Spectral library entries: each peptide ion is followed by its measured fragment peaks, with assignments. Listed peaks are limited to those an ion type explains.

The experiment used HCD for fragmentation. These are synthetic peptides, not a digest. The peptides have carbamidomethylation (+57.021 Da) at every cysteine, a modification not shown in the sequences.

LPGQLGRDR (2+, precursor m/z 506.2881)
112.087	4	imm(R-NH3)
155.082	4	internal PG
175.119	36	y1
183.149	7	a2
211.144	4	b2
250.155	3	b3-H2O
283.140	12	internal PGQ
290.146	3	y2
364.197	2	y6-NH3(2+)
368.229	3	a4
372.709	2	y6(2+)
396.224	5	b4
401.220	9	y7(2+)
440.742	10	y8-H2O(2+)
441.234	30	y8-NH3(2+)
449.746	100	y8(2+)
485.261	3	y4-H2O
486.243	10	y4-NH3
497.284	13	precursor-H2O(2+)
497.779	13	precursor-NH3(2+)
503.269	3	y4
598.342	2	y5-H2O
599.327	8	y5-NH3
616.352	2	y5
727.387	4	y6-NH3
783.424	4	y7-H2O
784.408	18	y7-NH3
801.433	5	y7
837.459	11	b8
880.479	2	y8-H2O
881.464	6	y8-NH3
898.489	2	y8
Posterior probability: 99%

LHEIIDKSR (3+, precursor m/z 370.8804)
110.071	84	imm(H)
112.087	8	imm(R-NH3)
158.092	10	y1-NH3
175.119	54	y1
187.113	9	y3-NH3(2+)
215.139	26	internal EI-CO
223.156	13	a2
239.114	20	internal HE-CO
243.135	4	internal EI
244.128	10	internal DK
245.124	8	y2-NH3
249.098	11	internal HE-H2O
251.150	57	b2
262.151	60	y2
267.108	52	internal HE
352.198	4	a3
362.182	42	b3-H2O
373.220	12	y3-NH3
380.193	100	b3
390.246	78	y3
465.282	4	a4
475.268	4	b4-H2O
487.262	7	y4-H2O
488.247	12	y4-NH3
493.277	9	b4
505.273	57	y4
618.357	24	y5
731.442	14	y6
860.484	10	y7
Posterior probability: 99%

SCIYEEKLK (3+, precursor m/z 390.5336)
129.102	32	y1-H2O
130.087	10	y1-NH3
133.043	7	imm(C(cam))
136.076	51	imm(Y)
147.113	18	y1
220.075	17	a2
240.134	11	internal EK-H2O
242.186	4	y2-H2O
246.127	61	internal CI-CO
248.070	56	b2
249.160	46	internal IY-CO
258.145	5	internal EK
259.172	5	y4(2+)
260.197	14	y2
265.118	9	internal YE-CO
274.122	14	internal CI
277.155	14	internal IY
293.113	12	internal YE
314.687	8	y5-H2O(2+)
361.154	15	b3
361.523	12	y8(3+)
371.229	6	internal EKL
388.292	15	y3
396.712	5	y6-NH3(2+)
405.224	47	y6(2+)
422.156	7	internal YEE
437.185	3	internal CIY
461.766	34	y7(2+)
499.324	9	y4-H2O
517.335	36	y4
532.776	4	y8-H2O(2+)
533.271	9	y8-NH3(2+)
541.781	17	y8(2+)
550.250	6	internal YEEK
628.368	15	y5-H2O
646.378	76	y5
791.430	5	y6-H2O
809.440	100	y6
Posterior probability: 99%

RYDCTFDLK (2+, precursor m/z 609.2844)
120.081	9	imm(F)
129.102	23	y1-H2O
130.086	17	y1-NH3
136.076	2	imm(Y)
147.113	35	y1
242.186	6	y2-H2O
243.169	2	y2-NH3
260.197	52	y2
263.103	5	internal FD
320.171	2	b2
364.151	2	internal TFD
375.224	5	y3
413.172	2	b6-H2O(2+)
418.172	1	b3-NH3
435.199	15	b3
522.293	1	y4
524.181	1	internal DCTF
595.229	5	b4
600.280	5	precursor-H2O(2+)
600.775	7	precursor-NH3(2+)
668.282	2	a5
678.267	3	b5-H2O
696.277	13	b5
783.370	3	y6
815.351	5	a6
843.347	7	b6
941.347	10	b7-NH3
958.373	100	b7
1043.461	2	a8
1061.459	1	y8
1071.457	11	b8
Posterior probability: 99%

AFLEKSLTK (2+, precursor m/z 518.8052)
120.081	81	imm(F)
129.102	46	y1-H2O
130.086	14	y1-NH3
147.113	19	y1
173.129	4	internal SL-CO
191.118	100	a2
201.123	4	internal SL
215.139	7	internal LT
219.113	47	b2
230.150	5	y2-H2O
233.165	16	internal FL-CO
240.134	13	internal EK-H2O
243.134	7	internal LE
248.160	16	y2
258.145	5	internal EK
261.160	5	internal FL
302.171	2	internal SLT
311.209	2	internal KSL-H2O
327.167	3	internal EKS-H2O
329.218	3	internal KSL
332.197	5	b3
344.205	2	y6-H2O(2+)
345.177	3	internal EKS
353.213	2	y6(2+)
361.245	8	y3
371.229	4	internal LEK
409.752	14	y7(2+)
430.265	9	y4-H2O
448.277	28	y4
458.261	12	internal LEKS
461.239	3	b4
483.287	15	y8(2+)
558.363	4	y5-H2O
576.371	29	y5
676.364	4	b6
687.403	11	y6-H2O
705.413	45	y6
771.437	2	b7-H2O
800.488	5	y7-H2O
801.478	3	y7-NH3
818.498	49	y7
965.570	3	y8
Posterior probability: 99%